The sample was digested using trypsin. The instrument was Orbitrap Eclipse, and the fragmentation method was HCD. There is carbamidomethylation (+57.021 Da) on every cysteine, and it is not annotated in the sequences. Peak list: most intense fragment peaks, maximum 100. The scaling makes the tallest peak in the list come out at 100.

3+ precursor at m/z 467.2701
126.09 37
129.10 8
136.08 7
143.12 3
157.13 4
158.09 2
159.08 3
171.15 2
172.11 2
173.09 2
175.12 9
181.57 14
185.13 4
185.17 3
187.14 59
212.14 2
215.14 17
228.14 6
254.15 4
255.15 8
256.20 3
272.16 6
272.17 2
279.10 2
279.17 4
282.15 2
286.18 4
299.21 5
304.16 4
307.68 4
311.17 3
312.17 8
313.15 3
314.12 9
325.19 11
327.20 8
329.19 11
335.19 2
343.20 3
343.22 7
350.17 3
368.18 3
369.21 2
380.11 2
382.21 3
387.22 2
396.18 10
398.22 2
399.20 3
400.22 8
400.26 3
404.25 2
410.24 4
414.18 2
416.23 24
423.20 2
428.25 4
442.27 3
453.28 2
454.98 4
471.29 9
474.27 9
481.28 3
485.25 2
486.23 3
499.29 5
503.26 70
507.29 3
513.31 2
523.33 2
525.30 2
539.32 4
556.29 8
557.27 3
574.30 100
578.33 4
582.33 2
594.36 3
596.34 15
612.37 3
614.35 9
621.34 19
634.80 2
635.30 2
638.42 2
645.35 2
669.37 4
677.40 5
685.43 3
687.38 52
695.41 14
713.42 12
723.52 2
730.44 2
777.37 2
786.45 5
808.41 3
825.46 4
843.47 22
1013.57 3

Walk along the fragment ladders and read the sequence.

At charge 3+, a precursor m/z of 467.2701 gives a neutral mass of 1398.788 Da.

y series, read from the C-terminus, starting from water plus a proton (19.018):
y1 175.12: +156.10 = R
y2 272.17: +97.05 = P
y3 329.19: +57.02 = G
y4 416.23: +87.04 = S
y5 503.26: +87.03 = S
y6 574.30: +71.04 = A
y7 687.38: +113.08 = L/I
y8 786.45: +99.07 = V
y9 843.47: +57.02 = G
y? 1013.57: +170.10 = a gap that could be A + V, or G + L/I
Mass difference, last y ion to MH+: 386.23 = a gap, left open

Reading from the N-terminal end, the b series starts at a proton (1.007):
b2 215.14: +214.13 = a gap that could be L/I + T
b3 286.18: +71.04 = A
b4 387.22: +101.04 = T
b6 614.35: +227.13 = a gap that could be A + R, or L/I + N, or Q + V
b7 713.42: +99.07 = V

These steps get as far as [214.13 Da]AT[170.10 Da]GVLASSGPR, leaving the gaps open. L is written for L/I.

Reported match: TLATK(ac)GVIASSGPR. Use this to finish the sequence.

Gap 214.13 -> TL (214.132)
Gap 170.10 -> K(ac) (170.106)
The peptide's calculated mass is 1398.783 Da.

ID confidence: confident
Assignments:
mz,ion
126.09,imm(K(ac)-NH3)
143.12,imm(K(ac))
157.13,int. LA-CO
158.09,y1-NH3
159.08,int. AS
173.09,int. AT
175.12,y1
185.13,int. LA
187.14,a2
215.14,b2
228.14,int. K(ac)G
254.15,int. TK(ac)-H2O
255.15,y2-NH3
272.16,int. TK(ac)
272.17,y2
279.17,b5 2+
286.18,b3
307.68,b6 2+
312.17,y3-NH3
325.19,int. ATK(ac)-H2O
327.20,int. K(ac)GV
329.19,y3
335.19,y7-H2O 2+
343.20,int. ATK(ac)
369.21,b4-H2O
387.22,b4
398.22,y4-H2O
399.20,y4-NH3
400.22,int. ATK(ac)G
416.23,y4
428.25,int. TK(ac)GV
485.25,y5-H2O
486.23,y5-NH3
503.26,y5
507.29,y10 2+
539.32,b5-H2O
556.29,y6-H2O
557.27,y6-NH3
574.30,y6
596.34,b6-H2O
614.35,b6
669.37,y7-H2O
685.43,a7
687.38,y7
695.41,b7-H2O
713.42,b7
786.45,y8
825.46,y9-H2O
843.47,y9
1013.57,y10